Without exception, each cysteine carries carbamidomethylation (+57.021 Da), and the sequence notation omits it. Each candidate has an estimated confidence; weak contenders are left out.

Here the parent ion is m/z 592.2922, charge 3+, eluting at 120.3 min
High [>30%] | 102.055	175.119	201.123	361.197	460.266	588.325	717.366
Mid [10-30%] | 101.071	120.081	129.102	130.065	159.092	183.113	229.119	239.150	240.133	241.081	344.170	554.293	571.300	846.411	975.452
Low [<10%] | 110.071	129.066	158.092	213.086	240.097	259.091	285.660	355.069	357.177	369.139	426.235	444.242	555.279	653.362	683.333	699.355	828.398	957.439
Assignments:
y1 +R: 175.119
y2 +W: 361.197
y3 +V: 460.266
y4 +Q: 588.325
y5 +E: 717.366
y6 +E: 846.411
y7 +E: 975.452
b2 +DL: 229.119
b3 +Q: 357.177
y1-NH3: 158.092
y2-NH3: 344.170
y4-NH3: 571.300
y5-H2O: 699.355
y6-H2O: 828.398
y7-H2O: 957.439
b5-H2O: 554.293
b5-NH3: 555.279
b6-H2O: 653.362
a2: 201.123
internal-EE-H2O: 241.081
internal-EE: 259.091
internal-KSVE: 444.242
Q immonium: 101.071
E immonium: 102.055
W immonium: 159.092
Rank 1: DLQKSVEEEEQVWR, 0.99
Molecular formula: C76H119N21O28
Monoisotopic mass: 1773.8533 Da
Precursor mass error: +0.8 ppm
Bonds covered: 9 of 13
Protein match: Ribosome-binding protein 1 (RRBP1, Q9P2E9)
Order not fixed by the main ion series: D1-L2, K4-E7

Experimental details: Material from Homo sapiens was analysed. Proteome profiling of primary human dermal fibroblasts and endothelial cells stimulated with interleukin 1-beta, fractionated into secreted, cytoplasmic and nuclear proteins, to define cell type-specific inflammatory signatures. This dataset holds the nuclear protein fraction of stimulated fibroblasts only. Experimental condition: material: fibroblast cells; treatment: interleukin 1-beta; extract: nuclear protein fraction; method: data-dependent LC-MS/MS, Q Exactive, label-free. Proteolytic enzyme: trypsin. Frag. method: HCD.